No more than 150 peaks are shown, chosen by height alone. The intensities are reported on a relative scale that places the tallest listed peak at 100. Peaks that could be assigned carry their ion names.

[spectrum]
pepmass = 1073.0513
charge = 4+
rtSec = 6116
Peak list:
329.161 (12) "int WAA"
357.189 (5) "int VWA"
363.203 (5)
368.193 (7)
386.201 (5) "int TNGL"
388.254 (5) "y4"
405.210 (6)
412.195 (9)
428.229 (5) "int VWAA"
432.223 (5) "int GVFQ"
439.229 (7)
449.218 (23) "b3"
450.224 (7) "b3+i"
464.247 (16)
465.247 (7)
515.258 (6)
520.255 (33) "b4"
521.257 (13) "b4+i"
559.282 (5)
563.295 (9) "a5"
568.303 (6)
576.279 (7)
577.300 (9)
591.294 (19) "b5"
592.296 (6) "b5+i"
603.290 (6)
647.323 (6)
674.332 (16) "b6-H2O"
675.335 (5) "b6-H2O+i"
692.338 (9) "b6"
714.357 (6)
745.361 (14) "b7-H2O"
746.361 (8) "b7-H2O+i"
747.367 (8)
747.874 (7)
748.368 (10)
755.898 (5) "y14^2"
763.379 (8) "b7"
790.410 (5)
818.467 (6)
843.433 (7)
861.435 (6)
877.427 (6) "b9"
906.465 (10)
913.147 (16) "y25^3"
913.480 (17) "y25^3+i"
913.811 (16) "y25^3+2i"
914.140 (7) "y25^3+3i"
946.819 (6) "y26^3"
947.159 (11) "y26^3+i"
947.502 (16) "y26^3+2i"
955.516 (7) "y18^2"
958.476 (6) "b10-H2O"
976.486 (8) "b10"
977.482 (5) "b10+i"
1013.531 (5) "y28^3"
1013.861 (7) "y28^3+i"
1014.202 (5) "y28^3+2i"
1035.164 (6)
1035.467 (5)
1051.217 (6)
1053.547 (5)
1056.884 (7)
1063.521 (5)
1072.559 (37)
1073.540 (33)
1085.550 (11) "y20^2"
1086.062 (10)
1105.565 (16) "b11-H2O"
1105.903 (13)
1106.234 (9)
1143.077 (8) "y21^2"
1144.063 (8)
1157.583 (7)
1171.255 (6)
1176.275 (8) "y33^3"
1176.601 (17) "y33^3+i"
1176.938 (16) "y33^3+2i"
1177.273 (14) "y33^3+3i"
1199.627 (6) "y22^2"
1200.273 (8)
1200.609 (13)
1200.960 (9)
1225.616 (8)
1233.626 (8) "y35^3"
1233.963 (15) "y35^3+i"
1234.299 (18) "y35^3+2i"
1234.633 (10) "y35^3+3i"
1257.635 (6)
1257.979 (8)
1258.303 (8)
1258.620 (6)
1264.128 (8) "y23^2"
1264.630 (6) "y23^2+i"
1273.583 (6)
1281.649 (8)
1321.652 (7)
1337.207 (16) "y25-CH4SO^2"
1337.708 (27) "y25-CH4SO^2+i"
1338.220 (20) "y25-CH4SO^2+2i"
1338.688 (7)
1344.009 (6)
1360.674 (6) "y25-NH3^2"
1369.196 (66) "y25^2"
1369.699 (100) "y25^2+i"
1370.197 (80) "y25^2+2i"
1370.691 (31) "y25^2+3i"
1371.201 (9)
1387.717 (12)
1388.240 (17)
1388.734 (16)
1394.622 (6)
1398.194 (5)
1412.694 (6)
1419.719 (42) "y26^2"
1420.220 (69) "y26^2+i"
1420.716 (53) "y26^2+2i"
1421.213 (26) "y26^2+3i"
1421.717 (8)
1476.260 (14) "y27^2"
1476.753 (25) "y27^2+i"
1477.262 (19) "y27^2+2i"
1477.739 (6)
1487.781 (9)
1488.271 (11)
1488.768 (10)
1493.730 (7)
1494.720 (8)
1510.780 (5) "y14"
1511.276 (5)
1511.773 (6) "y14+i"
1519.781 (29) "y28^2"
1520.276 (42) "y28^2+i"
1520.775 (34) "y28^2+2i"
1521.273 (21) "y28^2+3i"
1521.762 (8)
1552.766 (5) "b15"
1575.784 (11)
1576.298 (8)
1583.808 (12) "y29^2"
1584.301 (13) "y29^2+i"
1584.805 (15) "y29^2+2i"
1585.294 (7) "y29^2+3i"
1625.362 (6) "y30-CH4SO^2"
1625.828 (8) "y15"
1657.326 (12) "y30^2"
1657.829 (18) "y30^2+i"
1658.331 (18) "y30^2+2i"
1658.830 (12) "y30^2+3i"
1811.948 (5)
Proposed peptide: YVWAATAGGVFQSITPIEIDM(ox)IVGKDREGFFTNGLTLGAK
Confidence in the match: 0.99
Competing matches: -
Mods: oxidation on M21
Formula: C196H302N48O58S
Calculated monoisotopic mass: 4288.1878 Da
Error: -2.7 ppm
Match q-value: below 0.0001
Protein's organism: Homo sapiens
Precursor neutral mass: 4288.176 Da
Order taken from the database: Y1-W3, P16-I17, M21-I22, V23-K25, R27-T36, L37-K40

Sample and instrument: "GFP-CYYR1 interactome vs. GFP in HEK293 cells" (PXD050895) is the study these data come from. The sample under study is from Homo sapiens. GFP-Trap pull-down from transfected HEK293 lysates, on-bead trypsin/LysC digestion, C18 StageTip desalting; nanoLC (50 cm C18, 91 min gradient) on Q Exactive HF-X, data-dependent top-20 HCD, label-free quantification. Recorded for this sample: strain: HEK293; material: cell lysate; extract: GFP-Trap affinity pull-down. Protease for the digest: trypsin. MS instrument: Q Exactive HF-X | fragmentation: HCD.